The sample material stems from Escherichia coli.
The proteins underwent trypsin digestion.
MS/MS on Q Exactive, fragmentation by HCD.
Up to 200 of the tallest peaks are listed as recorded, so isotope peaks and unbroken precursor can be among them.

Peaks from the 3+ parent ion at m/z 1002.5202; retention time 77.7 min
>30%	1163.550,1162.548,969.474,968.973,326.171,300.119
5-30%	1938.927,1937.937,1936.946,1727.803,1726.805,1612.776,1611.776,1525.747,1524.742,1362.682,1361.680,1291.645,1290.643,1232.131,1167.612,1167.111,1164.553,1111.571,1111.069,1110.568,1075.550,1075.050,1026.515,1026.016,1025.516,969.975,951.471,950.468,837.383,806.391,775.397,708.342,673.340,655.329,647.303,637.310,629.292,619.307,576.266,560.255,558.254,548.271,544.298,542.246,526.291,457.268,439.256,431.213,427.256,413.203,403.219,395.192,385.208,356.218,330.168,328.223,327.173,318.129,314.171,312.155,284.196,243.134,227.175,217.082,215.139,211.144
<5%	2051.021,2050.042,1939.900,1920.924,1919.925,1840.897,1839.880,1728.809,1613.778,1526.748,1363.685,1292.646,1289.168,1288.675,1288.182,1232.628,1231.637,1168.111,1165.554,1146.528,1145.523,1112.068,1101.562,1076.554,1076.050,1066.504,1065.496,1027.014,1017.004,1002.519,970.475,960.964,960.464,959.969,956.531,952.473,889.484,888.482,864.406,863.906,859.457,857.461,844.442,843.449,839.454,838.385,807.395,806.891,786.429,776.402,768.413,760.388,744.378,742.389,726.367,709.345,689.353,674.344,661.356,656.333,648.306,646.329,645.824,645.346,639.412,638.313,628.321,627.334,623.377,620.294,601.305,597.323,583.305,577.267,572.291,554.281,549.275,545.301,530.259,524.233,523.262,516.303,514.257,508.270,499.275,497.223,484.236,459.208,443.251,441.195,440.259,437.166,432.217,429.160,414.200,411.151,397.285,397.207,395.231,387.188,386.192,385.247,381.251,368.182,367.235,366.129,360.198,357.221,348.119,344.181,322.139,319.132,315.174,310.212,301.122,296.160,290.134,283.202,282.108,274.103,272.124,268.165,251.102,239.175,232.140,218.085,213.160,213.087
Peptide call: TDTLLEIAVLPLDSYAKPDIEANYQGR (firm)
Precursor error: -0.2 ppm
Intensity explained: 86%
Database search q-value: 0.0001
Precursor neutral mass: 3004.539 Da
Order taken from the database: T1-D2, G26-R27
What each peak is:
211.144 → int LP
213.087 → int PD
213.160 → int VL
215.139 → int TL
217.082 → b2
218.085 → b2 M+1
227.175 → int LL
232.140 → y2
243.134 → int LE
251.102 → int SY
284.196 → int IAV
290.134 → a3
296.160 → int EIA-H2O
300.119 → b3-H2O
301.122 → b3-H2O M+1
310.212 → int VLP
312.155 → int DTL-H2O
314.171 → int EIA
315.174 → int EIA M+1
318.129 → b3
319.132 → b3 M+1
322.139 → int SYA
326.171 → int PLD
327.173 → int PLD M+1
328.223 → int TLL
330.168 → int DTL
348.119 → int DSY-H2O
356.218 → int LLE
357.221 → int LLE M+1
360.198 → y3
366.129 → int DSY
381.251 → int AVLP
403.219 → a4
413.203 → b4-H2O
427.256 → int LEIA
431.213 → b4
432.217 → b4 M+1
437.166 → int DSYA
439.256 → int LPLD
440.259 → int LPLD M+1
443.251 → int DTLL
457.268 → int TLLE
516.303 → a5
523.262 → y4
526.291 → b5-H2O
544.298 → b5
545.301 → b5 M+1
576.266 → int PLDSY
577.267 → int PLDSY M+1
637.310 → y5
638.313 → y5 M+1
645.346 → a6
645.824 → y11++
646.329 → y11++ M+1
647.303 → int PLDSYA
648.306 → int PLDSYA M+1
655.329 → b6-H2O
656.333 → b6-H2O M+1
673.340 → b6
674.344 → b6 M+1
708.342 → y6
709.345 → y6 M+1
768.413 → b7-H2O
786.429 → b7
806.391 → y14++
806.891 → y14++ M+1
807.395 → y14++ M+2
837.383 → y7
838.385 → y7 M+1
839.454 → b8-H2O
857.461 → b8
863.906 → y15++
864.406 → y15++ M+1
950.468 → y8
951.471 → y8 M+1
952.473 → y8 M+2
956.531 → b9
959.969 → y17-H2O++
960.464 → y17-NH3++
960.964 → y17-NH3++ M+1
968.973 → y17++
969.474 → y17++ M+1
969.975 → y17++ M+2
970.475 → y17++ M+3
1002.519 → parent+++
1017.004 → y18-NH3++
1025.516 → y18++
1026.016 → y18++ M+1
1026.515 → y18++ M+2
1027.014 → y18++ M+3
1065.496 → y9
1066.504 → y9 M+1
1075.050 → y19++
1075.550 → y19++ M+1
1076.050 → y19++ M+2
1076.554 → y19++ M+3
1101.562 → y20-H2O++
1110.568 → y20++
1111.069 → y20++ M+1
1111.571 → y20++ M+2
1112.068 → y20++ M+3
1145.523 → y10-NH3
1146.528 → y10-NH3 M+1
1162.548 → y10
1163.550 → y10 M+1
1164.553 → y10 M+2
1165.554 → y10 M+3
1167.111 → y21++
1167.612 → y21++ M+1
1168.111 → y21++ M+2
1231.637 → y22++
1232.131 → y22++ M+1
1232.628 → y22++ M+2
1288.182 → y23++
1288.675 → y23++ M+1
1289.168 → y23++ M+2
1290.643 → y11
1291.645 → y11 M+1
1292.646 → y11 M+2
1361.680 → y12
1362.682 → y12 M+1
1363.685 → y12 M+2
1524.742 → y13
1525.747 → y13 M+1
1526.748 → y13 M+2
1611.776 → y14
1612.776 → y14 M+1
1613.778 → y14 M+2
1726.805 → y15
1727.803 → y15 M+1
1728.809 → y15 M+2
1839.880 → y16
1840.897 → y16 M+1
1919.925 → y17-NH3
1920.924 → y17-NH3 M+1
1936.946 → y17
1937.937 → y17 M+1
1938.927 → y17 M+2